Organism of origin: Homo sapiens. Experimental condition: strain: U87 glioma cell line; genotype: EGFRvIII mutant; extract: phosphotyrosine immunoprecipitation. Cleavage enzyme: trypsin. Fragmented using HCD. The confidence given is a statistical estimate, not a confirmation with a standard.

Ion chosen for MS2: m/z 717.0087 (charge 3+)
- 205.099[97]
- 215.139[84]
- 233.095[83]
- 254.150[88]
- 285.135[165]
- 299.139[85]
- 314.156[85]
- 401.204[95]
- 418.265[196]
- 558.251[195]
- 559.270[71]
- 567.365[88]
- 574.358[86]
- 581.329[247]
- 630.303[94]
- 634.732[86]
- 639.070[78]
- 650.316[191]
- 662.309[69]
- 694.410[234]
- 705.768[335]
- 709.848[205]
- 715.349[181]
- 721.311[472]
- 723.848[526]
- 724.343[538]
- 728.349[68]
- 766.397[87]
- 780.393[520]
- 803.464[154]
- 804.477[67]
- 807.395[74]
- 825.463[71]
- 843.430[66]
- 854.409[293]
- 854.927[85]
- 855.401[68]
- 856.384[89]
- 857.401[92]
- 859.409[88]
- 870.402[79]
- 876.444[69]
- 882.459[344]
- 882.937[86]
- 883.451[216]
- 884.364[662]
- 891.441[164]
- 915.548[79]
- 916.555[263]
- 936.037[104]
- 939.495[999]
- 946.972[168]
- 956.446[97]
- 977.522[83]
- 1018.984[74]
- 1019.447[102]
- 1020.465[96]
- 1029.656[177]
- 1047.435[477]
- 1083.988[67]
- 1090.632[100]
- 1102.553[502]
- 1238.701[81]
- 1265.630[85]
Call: HFLC[+57.0215]YYYYGGMIYTGLK
Conf.: secure, 99%
Alternative assignments: none found
Calculated mass: 2147.9849 Da
Precursor mass error: +9.0 ppm
Intensity explained: 41%
Source protein: COP9 signalosome complex subunit 3 (COPS3, Q9UNS2)
Location: 180-196
Taxon: Homo sapiens
Precursor neutral mass: 2148.004 Da
Interpreted peaks: b2 (285.14), y4 (418.27), b4 (558.25), y5 (581.33), y6 (694.41), b5 (721.31), y7 (825.46), a6 (856.38), y8 (882.46), b6 (884.36), y9 (939.50), a7 (1019.45), b7 (1047.44), y10 (1102.55), y11 (1265.63)